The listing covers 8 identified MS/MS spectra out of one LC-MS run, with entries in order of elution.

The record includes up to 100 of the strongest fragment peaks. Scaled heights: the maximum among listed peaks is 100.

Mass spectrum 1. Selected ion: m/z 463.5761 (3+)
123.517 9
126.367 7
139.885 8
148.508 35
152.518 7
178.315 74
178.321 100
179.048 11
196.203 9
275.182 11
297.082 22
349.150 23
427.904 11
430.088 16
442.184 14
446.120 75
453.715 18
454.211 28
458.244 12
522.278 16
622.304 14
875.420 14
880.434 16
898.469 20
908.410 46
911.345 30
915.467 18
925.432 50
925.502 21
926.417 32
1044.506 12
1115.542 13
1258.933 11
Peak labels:
915.467 z8
1044.506 z9
1115.542 z10
275.182 c2
875.420 c8
Top candidate: TRAEAEAELRDK
Match probability: 0.90
PTMs: none; Mass error: +0.7 ppm; Measured neutral mass: 1387.706 Da; Order not fixed by the main ion series: T1-R2, A5-E8, L9-K12

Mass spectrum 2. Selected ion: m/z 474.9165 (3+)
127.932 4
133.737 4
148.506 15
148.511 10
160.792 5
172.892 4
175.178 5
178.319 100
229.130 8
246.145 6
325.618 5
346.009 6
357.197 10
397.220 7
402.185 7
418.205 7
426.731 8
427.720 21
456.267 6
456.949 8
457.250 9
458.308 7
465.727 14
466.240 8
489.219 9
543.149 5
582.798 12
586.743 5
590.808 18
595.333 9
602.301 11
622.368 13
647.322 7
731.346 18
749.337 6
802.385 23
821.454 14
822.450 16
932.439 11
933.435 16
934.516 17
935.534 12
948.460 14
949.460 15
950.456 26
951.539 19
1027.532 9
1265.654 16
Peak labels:
418.205 y4
590.808 y11²⁺
402.185 z4
489.219 z5
602.301 z6
731.346 z7
802.385 z8
1027.532 z10
582.798 z11²⁺
647.322 z12²⁺
397.220 c3
622.368 c5
822.450 c7
935.534 c8
1265.654 c12
Top candidate: LEHKPAELSGGER
Match probability: 0.99
PTMs: none; Mass error: +1.0 ppm; Measured neutral mass: 1421.728 Da; Order not fixed by the main ion series: K4-P5, G10-E12

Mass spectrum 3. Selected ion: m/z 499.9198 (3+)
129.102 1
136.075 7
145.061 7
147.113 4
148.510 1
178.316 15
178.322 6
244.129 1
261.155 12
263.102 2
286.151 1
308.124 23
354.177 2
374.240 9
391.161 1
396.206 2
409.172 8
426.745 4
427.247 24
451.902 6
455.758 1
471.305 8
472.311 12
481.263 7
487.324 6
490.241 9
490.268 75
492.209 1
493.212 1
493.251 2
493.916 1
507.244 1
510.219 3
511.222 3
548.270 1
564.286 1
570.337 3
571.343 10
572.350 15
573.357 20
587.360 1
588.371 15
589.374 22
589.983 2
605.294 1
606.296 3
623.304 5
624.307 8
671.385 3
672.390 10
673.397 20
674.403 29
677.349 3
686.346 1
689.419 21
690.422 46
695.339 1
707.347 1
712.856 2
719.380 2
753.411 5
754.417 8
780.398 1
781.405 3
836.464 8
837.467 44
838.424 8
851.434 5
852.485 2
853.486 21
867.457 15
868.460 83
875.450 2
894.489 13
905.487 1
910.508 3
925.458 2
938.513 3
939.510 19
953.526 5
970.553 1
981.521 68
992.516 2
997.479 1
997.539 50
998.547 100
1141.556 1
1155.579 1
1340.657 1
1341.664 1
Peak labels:
707.347 y6
354.177 y6²⁺
677.349 y12²⁺
451.902 y12³⁺
507.244 z4
875.450 z8
1141.556 z10
712.856 z13²⁺
145.061 b2
396.206 b8²⁺
624.307 c6
905.487 c9
992.516 c10
1155.579 c11
1340.657 c13
493.916 parent-H2O³⁺
136.075 imm. Y
1341.664 c13 iso1
Top candidate: GSPVEHLAPSYQGR
Match probability: 0.90
PTMs: none; Mass error: +0.3 ppm; Measured neutral mass: 1496.738 Da; Order not fixed by the main ion series: P3-V4, E5-H6, L7-A8, Q12-G13
Probable second peptide in the scan: SGYTTIINK [z=2] - y1 147.113, y2 261.155, b3 308.124, y3 374.240, b4 409.172, y4 487.324, b5 510.219, y5 588.371, b6 623.304, y6 689.419, y7 852.485

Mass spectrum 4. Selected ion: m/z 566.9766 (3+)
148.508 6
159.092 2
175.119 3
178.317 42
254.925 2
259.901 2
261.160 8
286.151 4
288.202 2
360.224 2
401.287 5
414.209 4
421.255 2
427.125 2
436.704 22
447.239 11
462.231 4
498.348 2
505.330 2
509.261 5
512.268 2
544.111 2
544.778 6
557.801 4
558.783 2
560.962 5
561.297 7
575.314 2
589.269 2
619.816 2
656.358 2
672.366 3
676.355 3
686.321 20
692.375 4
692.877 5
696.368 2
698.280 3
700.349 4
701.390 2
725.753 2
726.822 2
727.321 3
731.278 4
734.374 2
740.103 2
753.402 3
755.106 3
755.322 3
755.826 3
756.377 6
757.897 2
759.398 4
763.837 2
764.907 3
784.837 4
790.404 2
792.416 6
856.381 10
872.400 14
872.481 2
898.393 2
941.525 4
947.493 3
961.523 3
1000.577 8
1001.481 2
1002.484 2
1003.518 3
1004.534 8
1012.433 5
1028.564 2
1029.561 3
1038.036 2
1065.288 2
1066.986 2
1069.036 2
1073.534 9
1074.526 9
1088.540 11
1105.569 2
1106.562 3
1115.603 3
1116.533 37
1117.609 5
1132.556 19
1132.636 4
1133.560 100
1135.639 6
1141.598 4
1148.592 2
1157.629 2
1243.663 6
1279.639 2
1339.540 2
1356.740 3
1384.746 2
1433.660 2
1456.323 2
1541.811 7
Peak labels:
175.119 y1
764.907 y13²⁺
700.349 z6
941.525 z8
1028.564 z9
692.375 z12²⁺
792.416 z14²⁺
672.366 c6
759.398 c7
872.481 c8
1000.577 c9
1115.603 c10
1243.663 c11
1356.740 c12
1029.561 z9+H
1157.629 z10+H
1384.746 z12+H
561.297 parent-NH3³⁺
692.877 z12²⁺ iso1
Top candidate: VAENIQSLKDQLQGR
Match probability: 0.90
PTMs: none; Mass error: +1.1 ppm; Measured neutral mass: 1697.908 Da; Order not fixed by the main ion series: N4-Q6, Q13-G14

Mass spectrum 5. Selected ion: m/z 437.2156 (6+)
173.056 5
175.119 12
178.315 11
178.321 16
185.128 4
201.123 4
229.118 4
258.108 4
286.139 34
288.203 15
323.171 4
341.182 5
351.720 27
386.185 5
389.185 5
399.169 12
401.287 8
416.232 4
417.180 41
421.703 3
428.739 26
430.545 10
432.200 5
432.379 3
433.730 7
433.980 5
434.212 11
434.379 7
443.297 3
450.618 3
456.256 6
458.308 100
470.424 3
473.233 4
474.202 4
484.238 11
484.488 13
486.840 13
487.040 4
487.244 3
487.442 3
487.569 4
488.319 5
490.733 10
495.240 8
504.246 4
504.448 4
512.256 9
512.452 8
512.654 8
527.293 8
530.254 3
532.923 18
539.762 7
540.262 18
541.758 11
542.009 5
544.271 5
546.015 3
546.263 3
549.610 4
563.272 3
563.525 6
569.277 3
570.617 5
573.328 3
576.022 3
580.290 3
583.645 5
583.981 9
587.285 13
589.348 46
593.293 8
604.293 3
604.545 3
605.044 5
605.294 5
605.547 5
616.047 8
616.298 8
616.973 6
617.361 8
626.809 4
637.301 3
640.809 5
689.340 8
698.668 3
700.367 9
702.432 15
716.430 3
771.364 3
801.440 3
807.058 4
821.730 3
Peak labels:
175.119 y1
549.610 y14³⁺
512.256 z9²⁺
487.569 z12³⁺
544.271 z14³⁺
593.293 z15³⁺
616.973 z16³⁺
456.256 c4
527.293 c5
771.364 c7
386.185 c7²⁺
421.703 c8²⁺
495.240 c9²⁺
580.290 c11²⁺
532.923 c14³⁺
570.617 c15³⁺
434.212 parent-H2O⁶⁺
434.379 parent-NH3⁶⁺
Top candidate: TSLHADEAFLGHYHLSHDPFAPR
Match probability: 0.90
PTMs: none; Mass error: +1.4 ppm; Measured neutral mass: 2617.250 Da; Order not fixed by the main ion series: T1-H4, D6-E7, L10-G11, H12-H14, S16-P22
Probable second peptide in the scan: GDLMGILR [z=2] - b2 173.056, b3 286.139, y2 288.203, y3 401.287, b4 417.180, y4 458.308, b5 474.202, b6 587.285, y5 589.348, b7 700.367, y6 702.432

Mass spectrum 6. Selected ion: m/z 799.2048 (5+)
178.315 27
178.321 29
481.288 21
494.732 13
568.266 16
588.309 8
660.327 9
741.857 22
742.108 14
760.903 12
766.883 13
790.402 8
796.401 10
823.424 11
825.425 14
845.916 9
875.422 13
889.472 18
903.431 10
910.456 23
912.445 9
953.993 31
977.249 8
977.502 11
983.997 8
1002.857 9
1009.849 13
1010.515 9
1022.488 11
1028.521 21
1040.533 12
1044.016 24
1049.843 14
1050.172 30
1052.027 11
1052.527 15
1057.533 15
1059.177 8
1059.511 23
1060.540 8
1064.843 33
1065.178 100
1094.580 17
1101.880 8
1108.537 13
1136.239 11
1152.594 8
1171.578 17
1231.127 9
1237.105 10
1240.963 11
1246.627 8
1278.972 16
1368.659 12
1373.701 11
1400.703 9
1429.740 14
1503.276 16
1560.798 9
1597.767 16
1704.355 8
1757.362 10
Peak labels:
1052.027 y20²⁺
494.732 z9²⁺
568.266 z10²⁺
660.327 z12²⁺
766.883 z14²⁺
845.916 z16²⁺
903.431 z17²⁺
1044.016 z20²⁺
1108.537 z21²⁺
1237.105 z23²⁺
1028.521 z30³⁺
1057.533 z31³⁺
1171.578 z34³⁺
1246.627 z36³⁺
481.288 c4
823.424 c7
910.456 c8
760.903 c15²⁺
825.425 c16²⁺
889.472 c17²⁺
953.993 c18²⁺
1094.580 c21²⁺
1231.127 c24²⁺
1429.740 c28²⁺
1503.276 c29²⁺
1040.533 c30³⁺
1136.239 c33³⁺
1278.972 c37³⁺
588.309 z5+H
875.422 b8-H2O
1052.527 y20²⁺ iso1
Top candidate: HTKPNPMSGVQGGIVEKEAPLDASNVAIFNGETNKADR
Match probability: 0.90
PTMs: none; Mass error: +0.5 ppm; Measured neutral mass: 3990.988 Da; Order not fixed by the main ion series: H1-T2, K3-P4, N5-M7, G9-V15, A19-L21, A23-S24, N25-V26, A27-I28, G31-T33, N34-D37

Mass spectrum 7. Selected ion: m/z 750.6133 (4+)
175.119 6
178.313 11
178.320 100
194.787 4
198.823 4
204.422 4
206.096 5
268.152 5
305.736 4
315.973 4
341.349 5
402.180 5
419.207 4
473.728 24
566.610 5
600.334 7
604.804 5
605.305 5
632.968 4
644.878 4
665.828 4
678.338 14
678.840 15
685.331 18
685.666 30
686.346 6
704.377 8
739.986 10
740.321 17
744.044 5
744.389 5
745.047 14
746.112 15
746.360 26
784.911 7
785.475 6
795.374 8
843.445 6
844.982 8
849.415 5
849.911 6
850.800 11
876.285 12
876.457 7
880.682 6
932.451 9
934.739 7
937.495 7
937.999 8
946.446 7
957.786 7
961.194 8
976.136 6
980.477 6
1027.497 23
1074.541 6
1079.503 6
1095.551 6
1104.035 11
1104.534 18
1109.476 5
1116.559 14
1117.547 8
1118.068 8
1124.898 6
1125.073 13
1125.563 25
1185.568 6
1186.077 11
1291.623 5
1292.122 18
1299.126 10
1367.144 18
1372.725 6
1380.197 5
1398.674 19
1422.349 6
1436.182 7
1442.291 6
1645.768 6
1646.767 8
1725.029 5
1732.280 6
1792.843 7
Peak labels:
686.346 y11²⁺
849.415 y13²⁺
566.610 y13³⁺
1027.497 y17²⁺
685.331 y17³⁺
795.374 y20³⁺
268.152 z2
843.445 z7
604.804 z10²⁺
678.338 z11²⁺
1291.623 z22²⁺
932.451 z24³⁺
402.180 b4
946.446 b9
206.096 c2
419.207 c4
704.377 c7
1645.768 c15
1792.843 c16
1079.503 c19²⁺
1185.568 c21²⁺
1367.144 c24²⁺
746.112 parent-H2O⁴⁺
746.360 parent-NH3⁴⁺
605.305 z10²⁺ iso1
678.840 z11²⁺ iso1
685.666 y17³⁺ iso1
849.911 y13²⁺ iso1
1186.077 c21²⁺ iso1
1646.767 c15 iso1
Top candidate: MGNVTIAC[+57.0215]VPSTAYYFMPHVISEFHK
Match probability: 0.90
PTMs: carbamidomethylation on C8; Mass error: +2.0 ppm; Measured neutral mass: 2998.424 Da; Order not fixed by the main ion series: M1-G2, N3-V4, T5-I6, C8-V9, P10-A13, M17-H19, V20-I21, S22-F24, H25-K26

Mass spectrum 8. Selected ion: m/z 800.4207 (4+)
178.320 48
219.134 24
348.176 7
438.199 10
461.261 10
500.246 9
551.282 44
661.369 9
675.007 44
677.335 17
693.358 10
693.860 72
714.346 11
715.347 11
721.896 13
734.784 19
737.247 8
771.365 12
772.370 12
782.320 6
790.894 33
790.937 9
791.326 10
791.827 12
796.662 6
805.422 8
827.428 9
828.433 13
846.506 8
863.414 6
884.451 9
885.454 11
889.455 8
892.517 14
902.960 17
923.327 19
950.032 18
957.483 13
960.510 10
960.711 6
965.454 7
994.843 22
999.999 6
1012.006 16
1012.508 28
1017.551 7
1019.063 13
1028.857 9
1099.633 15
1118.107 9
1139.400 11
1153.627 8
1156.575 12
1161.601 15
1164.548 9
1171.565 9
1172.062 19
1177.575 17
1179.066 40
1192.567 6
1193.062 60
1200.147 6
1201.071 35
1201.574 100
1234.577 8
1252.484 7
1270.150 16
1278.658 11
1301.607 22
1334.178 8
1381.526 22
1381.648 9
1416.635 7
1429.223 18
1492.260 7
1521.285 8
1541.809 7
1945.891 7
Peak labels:
846.506 z8
892.517 z18²⁺
950.032 z19²⁺
1118.107 z23²⁺
1270.150 z26²⁺
994.843 z30³⁺
661.369 c6
805.422 c8
965.454 c9
1164.548 c12
1301.607 c13
1416.635 c14
1177.575 c24²⁺
1429.223 c29²⁺
1521.285 c31²⁺
Top candidate: VTLLC[+57.0215]GSGC[+57.0215]AGAHDQVVALADALGAPVVHALR
Match probability: 0.90
PTMs: carbamidomethylation on C5 and carbamidomethylation on C9; Mass error: +3.1 ppm; Measured neutral mass: 3197.654 Da; Order not fixed by the main ion series: V1-T2, L3-G6, S7-G8, A10-A12, Q15-G24, A25-H29, A30-L31

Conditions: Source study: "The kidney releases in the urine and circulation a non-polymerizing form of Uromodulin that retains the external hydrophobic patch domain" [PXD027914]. Sample conditions: organism: Homo sapiens; method: Orbitrap Fusion Lumos, trypsin digest, EThcD. The protein sample was treated with trypsin for digestion. Fragmentation = EThcD.